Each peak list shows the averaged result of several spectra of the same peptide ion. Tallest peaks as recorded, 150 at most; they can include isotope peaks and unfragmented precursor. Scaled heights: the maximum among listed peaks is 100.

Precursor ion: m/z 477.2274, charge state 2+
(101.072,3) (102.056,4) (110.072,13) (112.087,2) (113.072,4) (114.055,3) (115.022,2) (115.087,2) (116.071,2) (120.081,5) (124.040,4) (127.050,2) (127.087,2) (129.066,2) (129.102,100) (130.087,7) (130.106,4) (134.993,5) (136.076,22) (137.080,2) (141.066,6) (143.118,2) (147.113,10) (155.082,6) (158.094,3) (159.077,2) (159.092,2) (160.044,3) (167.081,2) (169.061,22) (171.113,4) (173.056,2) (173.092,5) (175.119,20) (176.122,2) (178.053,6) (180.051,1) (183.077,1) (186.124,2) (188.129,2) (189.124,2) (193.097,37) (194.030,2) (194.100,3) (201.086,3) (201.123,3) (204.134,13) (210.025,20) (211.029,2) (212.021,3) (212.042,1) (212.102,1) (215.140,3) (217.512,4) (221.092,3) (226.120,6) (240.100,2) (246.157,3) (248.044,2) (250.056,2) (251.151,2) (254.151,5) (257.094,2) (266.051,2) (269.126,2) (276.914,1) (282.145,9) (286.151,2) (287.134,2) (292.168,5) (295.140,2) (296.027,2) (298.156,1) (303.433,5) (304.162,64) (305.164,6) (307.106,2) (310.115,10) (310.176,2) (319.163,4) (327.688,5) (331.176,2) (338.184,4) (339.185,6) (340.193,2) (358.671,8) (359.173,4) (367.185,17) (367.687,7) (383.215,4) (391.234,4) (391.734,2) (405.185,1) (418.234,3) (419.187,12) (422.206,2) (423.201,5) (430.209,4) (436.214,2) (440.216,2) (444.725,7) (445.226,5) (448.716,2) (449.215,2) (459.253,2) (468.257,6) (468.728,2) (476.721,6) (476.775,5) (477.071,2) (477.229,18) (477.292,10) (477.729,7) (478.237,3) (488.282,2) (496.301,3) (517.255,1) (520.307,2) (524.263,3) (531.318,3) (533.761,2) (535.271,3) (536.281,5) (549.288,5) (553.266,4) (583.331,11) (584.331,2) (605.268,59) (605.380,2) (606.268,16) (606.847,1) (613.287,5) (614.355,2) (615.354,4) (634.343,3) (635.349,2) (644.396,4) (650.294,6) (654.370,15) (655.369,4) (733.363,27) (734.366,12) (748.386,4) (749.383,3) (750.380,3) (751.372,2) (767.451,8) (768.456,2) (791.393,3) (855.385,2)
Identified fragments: 175.12: y1, 304.16: y2, 419.19: y3, 605.27: y4, 733.36: y5, 367.19: y5^2+, 448.72: y6^2+, 221.09: b2, 535.27: b4, 650.29: b5, 158.09: y1-NH3, 286.15: y2-H2O, 287.13: y2-NH3, 358.67: y5-NH3^2+, 331.18: b3-H2O, 517.26: b4-H2O, 193.10: a2, 477.23: parent^2+, 430.21: int. KWD, 478.24: int. YKW, 102.06: Imm-E, 112.09: Imm-R-NH3, 136.08: Imm-Y, 159.09: Imm-W, 137.08: Imm-Y 13C, 176.12: y1 13C, 194.10: a2 13C, 305.16: y2 13C, 359.17: y5-NH3^2+ 13C, 367.69: y5^2+ 13C, 449.22: y6^2+ 13C, 477.73: parent^2+ 13C, 606.27: y4 13C, 734.37: y5 13C
Match: GYKWDER
Match probability: 99%
Other candidates: nothing close
Elemental formula: C43H60N12O13
Calculated monoisotopic mass: 952.4403 Da
Bonds covered: 6 of 6
Residues the ladder does not order: none

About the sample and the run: Organism: Escherichia coli. Fragmented by HCD.